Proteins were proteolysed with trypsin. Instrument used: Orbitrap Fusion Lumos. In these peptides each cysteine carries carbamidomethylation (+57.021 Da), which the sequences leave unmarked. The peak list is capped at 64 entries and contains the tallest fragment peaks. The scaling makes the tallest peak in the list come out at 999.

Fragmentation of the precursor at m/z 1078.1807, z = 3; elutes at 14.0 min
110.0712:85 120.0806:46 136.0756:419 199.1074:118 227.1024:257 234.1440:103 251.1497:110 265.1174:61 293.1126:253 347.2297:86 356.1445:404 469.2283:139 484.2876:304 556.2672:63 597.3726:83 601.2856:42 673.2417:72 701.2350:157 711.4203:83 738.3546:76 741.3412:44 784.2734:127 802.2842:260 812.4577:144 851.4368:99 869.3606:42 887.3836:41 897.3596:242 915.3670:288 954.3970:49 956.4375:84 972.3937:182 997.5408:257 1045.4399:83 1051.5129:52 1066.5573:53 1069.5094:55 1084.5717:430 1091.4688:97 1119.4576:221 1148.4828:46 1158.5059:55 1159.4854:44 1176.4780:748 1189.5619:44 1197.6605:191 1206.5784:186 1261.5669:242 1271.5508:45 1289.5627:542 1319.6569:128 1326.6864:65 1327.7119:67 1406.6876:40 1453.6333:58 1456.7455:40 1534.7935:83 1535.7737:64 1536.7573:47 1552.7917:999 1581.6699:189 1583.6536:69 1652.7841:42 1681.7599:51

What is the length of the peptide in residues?
The peptide is 29 residues long.

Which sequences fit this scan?
MGEDMHTIGFGIYEVPEELSGQTNIHLSK
Match probability: 0.99

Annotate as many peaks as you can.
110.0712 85 imm H
120.0806 46 imm F
136.0756 419 imm Y
199.1074 118 internal-PE-CO
227.1024 257 internal-PE
234.1440 103 y2
251.1497 110 internal-IH
265.1174 61 internal-YE-CO
293.1126 253 internal-YE
347.2297 86 y3
356.1445 404 internal-PEE
469.2283 139 internal-PEEL
484.2876 304 y4
556.2672 63 n/a
597.3726 83 y5
601.2856 42 n/a
673.2417 72 a6
701.2350 157 b6
711.4203 83 y6
738.3546 76 n/a
741.3412 44 n/a
784.2734 127 b7-H2O
802.2842 260 b7
812.4577 144 y7
851.4368 99 n/a
869.3606 42 n/a
887.3836 41 n/a
897.3596 242 b8-H2O
915.3670 288 b8
954.3970 49 n/a
956.4375 84 n/a
972.3937 182 b9
997.5408 257 y9
1045.4399 83 n/a
1051.5129 52 n/a
1066.5573 53 y10-H2O
1069.5094 55 n/a
1084.5717 430 y10
1091.4688 97 a10
1119.4576 221 b10
1148.4828 46 a11
1158.5059 55 n/a
1159.4854 44 n/a
1176.4780 748 b11
1189.5619 44 n/a
1197.6605 191 y11
1206.5784 186 n/a
1261.5669 242 b23^2
1271.5508 45 b12-H2O
1289.5627 542 b12
1319.6569 128 n/a
1326.6864 65 y12
1327.7119 67 n/a
1406.6876 40 n/a
1453.6333 58 n/a
1456.7455 40 n/a
1534.7935 83 y14-H2O
1535.7737 64 y14-NH3
1536.7573 47 n/a
1552.7917 999 y14
1581.6699 189 b14
1583.6536 69 n/a
1652.7841 42 n/a
1681.7599 51 n/a